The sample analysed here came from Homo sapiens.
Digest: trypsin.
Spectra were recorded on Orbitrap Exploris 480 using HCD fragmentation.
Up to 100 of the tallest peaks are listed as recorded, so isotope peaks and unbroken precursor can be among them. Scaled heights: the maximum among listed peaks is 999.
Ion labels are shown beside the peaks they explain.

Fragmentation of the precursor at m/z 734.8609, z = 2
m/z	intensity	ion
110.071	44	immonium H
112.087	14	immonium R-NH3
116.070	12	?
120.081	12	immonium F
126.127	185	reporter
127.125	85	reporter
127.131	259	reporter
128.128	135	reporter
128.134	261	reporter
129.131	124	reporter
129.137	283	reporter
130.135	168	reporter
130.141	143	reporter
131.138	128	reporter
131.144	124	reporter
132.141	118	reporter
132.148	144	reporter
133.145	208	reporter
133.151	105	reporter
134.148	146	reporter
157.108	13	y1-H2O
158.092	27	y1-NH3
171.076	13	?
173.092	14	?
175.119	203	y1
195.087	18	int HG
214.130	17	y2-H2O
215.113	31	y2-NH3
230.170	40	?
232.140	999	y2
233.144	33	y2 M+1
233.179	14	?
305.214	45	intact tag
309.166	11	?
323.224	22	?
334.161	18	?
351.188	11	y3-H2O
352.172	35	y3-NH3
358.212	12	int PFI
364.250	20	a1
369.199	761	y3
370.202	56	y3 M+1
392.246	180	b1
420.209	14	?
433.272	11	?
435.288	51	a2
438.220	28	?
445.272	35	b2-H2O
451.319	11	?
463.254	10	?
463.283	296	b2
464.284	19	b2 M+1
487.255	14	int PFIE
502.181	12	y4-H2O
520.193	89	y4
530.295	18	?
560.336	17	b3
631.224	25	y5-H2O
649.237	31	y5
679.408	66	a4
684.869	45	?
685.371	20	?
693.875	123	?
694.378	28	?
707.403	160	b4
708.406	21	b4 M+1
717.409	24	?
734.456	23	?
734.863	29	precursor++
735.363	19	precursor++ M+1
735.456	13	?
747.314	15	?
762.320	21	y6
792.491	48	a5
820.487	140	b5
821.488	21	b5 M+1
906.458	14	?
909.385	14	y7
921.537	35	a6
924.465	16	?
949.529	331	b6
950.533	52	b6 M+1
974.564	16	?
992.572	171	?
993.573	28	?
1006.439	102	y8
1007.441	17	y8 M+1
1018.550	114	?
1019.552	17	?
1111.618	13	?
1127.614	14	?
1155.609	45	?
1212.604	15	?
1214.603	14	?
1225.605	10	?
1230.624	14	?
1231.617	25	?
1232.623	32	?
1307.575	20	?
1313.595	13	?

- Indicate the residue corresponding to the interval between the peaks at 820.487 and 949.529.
  It works out to 129.042, which fits glutamate (E) (residue mass 129.043).

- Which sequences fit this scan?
  1. [+304.2071]-SAPFIEC[+47.9847]HGR, probability 90%

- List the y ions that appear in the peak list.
  y1, y2, y3, y4, y5, y6, y7 and y8.

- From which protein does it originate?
  Collagen alpha-1(IV) chain (COL4A1, P02462), residues 1610 to 1619; it is shared, with other genes numbering 1.